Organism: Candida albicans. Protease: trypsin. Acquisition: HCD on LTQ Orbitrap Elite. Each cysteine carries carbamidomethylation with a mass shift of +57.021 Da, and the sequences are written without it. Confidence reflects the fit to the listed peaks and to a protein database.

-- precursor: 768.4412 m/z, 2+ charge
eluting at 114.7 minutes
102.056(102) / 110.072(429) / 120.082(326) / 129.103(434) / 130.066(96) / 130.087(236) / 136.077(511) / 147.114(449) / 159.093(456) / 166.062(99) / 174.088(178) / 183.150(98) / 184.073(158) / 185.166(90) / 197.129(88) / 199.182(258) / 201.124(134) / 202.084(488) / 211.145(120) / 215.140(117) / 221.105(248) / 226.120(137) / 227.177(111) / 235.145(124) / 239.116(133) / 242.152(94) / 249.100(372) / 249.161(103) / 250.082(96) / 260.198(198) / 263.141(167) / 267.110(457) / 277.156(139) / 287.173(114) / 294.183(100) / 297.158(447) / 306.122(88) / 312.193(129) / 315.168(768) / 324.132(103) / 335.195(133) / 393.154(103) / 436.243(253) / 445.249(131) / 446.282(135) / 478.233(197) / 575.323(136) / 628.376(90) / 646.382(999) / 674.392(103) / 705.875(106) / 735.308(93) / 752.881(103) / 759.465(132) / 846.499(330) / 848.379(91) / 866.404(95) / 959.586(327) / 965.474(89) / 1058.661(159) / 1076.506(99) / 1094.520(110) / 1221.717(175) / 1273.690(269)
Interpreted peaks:
ion	m/z
y1 +K	147.114
y3 +TS	335.195
y4 +T	436.243
y6 +PI	646.382
y7 +I	759.465
y8 +S	846.499
y9 +I	959.586
y10 +V	1058.661
y11 +Y	1221.717
b2 +NS	202.084
b3 +I	315.168
b4 +Y	478.233
y1-H2O	129.103
y1-NH3	130.087
y6-H2O	628.376
b2-H2O	184.073
b3-H2O	297.158
a2	174.088
a3	287.173
int. IP-CO	183.150
int. IT-H2O	197.129
int. SI	201.124
int. IP	211.145
int. IT	215.140
int. YV-CO	235.145
int. IY-CO	249.161
int. YV	263.141
int. IY	277.156
int. PIT-H2O	294.183
int. PIT	312.193
imm(Y)	136.077
Suggested sequence: NSIYVISIPITTSK
ID confidence: high
Chemical formula: C70H118N16O22 | Precursor mass error: +4.7 ppm | Intensity explained: 59% | Cleavages seen: 10 of 13 | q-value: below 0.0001 | Precursor neutral mass: 1534.868 Da